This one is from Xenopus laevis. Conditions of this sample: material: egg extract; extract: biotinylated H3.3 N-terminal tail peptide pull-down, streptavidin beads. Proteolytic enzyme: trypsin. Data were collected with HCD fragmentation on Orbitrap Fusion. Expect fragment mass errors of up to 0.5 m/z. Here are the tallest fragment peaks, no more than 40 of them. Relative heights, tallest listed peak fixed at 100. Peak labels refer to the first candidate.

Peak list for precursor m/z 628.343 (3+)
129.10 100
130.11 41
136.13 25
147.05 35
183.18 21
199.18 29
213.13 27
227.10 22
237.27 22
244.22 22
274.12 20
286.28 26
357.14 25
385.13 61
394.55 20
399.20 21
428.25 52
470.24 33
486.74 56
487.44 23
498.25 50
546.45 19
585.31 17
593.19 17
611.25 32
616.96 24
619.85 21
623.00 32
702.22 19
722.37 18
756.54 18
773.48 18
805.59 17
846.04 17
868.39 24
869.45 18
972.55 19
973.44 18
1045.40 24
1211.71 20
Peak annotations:
* 147.05 = y1 +K
* 868.39 = y7
* 1211.71 = y10 +TLE
* 773.48 = b7
* 129.10 = y1-H2O
Leading candidate: KELDSVTLEDIKEHVK
ID confidence: very likely, 90%
Chemical formula: C82H139N21O29
Calculated mass: 1882.0048 Da
Matched intensity: 17%
Cleavages seen: 4 of 15
Observed mass: 1882.007 Da